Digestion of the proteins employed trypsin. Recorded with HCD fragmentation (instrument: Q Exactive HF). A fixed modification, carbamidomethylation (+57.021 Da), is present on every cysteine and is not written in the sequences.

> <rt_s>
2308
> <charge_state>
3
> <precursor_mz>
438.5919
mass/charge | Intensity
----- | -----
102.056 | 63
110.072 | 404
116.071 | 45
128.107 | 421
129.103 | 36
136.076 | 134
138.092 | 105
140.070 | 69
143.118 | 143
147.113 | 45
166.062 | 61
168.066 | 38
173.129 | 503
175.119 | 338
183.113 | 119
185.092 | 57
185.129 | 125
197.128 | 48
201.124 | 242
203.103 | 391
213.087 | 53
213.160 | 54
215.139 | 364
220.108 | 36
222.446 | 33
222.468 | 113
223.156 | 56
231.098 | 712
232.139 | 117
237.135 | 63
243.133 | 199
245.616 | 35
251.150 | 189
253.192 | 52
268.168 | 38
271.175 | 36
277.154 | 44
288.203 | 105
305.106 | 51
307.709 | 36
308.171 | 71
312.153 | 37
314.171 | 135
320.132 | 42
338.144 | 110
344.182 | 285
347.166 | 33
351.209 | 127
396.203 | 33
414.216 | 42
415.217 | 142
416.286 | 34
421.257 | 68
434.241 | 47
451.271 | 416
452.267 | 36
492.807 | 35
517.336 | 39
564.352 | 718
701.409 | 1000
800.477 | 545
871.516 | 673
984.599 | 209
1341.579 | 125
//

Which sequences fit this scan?
VTELAVHLYIR
Confidence in the match: near certain

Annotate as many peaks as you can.
- 175.119: y(1)
- 288.203: y(2)
- 451.271: y(3)
- 564.352: y(4)
- 701.409: y(5)
- 351.209: y(5) 2+
- 800.477: y(6)
- 871.516: y(7)
- 984.599: y(8)
- 492.807: y(8) 2+
- 201.124: b(2)
- 271.175: y(2)-NH3
- 434.241: y(3)-NH3
- 183.113: b(2)-H2O
- 312.153: b(3)-H2O
- 173.129: a(2)
- 185.129: int LA
- 203.103: int TE-CO
- 213.087: int TE-H2O
- 215.139: int EL-CO
- 223.156: int HL-CO
- 231.098: int TE
- 237.135: int VH
- 243.133: int EL
- 251.150: int HL
- 277.154: int LY
- 308.171: int AVH
- 314.171: int ELA
- 344.182: int TEL
- 414.216: int HLY
- 415.217: int TELA
- 421.257: int LAVH
- 102.056: imm E
- 110.072: imm H
- 136.076: imm Y

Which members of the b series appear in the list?
b2.

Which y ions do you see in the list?
y1, y2, y3, y4, y5, y6, y7 and y8.

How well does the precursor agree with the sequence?
theoretical_mz=438.5907; error=+2.7 ppm.

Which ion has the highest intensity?
m/z 701.409: y(5), the last 5 residues (HLYIR), charge 1+.